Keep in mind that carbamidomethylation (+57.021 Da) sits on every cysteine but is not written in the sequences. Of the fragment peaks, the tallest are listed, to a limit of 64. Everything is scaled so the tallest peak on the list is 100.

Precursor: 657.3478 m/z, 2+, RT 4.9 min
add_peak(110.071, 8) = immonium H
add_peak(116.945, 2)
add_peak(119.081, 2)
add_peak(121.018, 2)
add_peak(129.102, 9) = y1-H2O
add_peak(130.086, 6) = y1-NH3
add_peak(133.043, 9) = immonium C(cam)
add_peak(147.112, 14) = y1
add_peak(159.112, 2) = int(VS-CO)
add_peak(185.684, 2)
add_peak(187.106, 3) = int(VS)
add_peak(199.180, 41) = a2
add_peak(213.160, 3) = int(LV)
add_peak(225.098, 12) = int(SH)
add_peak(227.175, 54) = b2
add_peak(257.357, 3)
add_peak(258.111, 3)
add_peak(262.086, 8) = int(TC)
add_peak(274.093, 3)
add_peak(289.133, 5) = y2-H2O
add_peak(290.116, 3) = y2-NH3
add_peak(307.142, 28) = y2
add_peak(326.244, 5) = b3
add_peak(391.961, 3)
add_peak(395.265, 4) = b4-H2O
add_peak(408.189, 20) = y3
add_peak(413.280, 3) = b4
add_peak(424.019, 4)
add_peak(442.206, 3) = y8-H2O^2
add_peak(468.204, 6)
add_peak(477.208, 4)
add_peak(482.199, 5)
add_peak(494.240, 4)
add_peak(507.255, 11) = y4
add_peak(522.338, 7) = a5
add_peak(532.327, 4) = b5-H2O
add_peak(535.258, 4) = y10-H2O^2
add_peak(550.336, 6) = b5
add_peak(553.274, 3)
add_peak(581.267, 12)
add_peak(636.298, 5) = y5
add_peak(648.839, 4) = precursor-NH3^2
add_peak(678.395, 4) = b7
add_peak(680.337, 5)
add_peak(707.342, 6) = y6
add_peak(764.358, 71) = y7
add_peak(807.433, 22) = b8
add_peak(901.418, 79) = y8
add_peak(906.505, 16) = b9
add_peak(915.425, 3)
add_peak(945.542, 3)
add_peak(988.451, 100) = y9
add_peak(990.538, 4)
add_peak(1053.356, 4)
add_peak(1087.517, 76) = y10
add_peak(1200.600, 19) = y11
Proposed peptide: LLVSHGAEVTCK
Probability: 99%
PTMs: only the fixed ones
Molecular formula: C56H96N16O18S
Theoretical neutral mass: 1312.6809 Da
Intensity explained: 90%
Cleavages seen: 11 of 11
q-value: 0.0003
Order not fixed by the main ion series: none

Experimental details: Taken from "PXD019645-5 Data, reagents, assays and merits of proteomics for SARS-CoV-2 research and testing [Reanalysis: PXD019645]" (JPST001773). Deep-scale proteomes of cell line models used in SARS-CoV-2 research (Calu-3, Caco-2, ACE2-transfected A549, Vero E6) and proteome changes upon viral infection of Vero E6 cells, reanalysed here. Cleaved with trypsin. For these measurements the instrument was Orbitrap Fusion Lumos.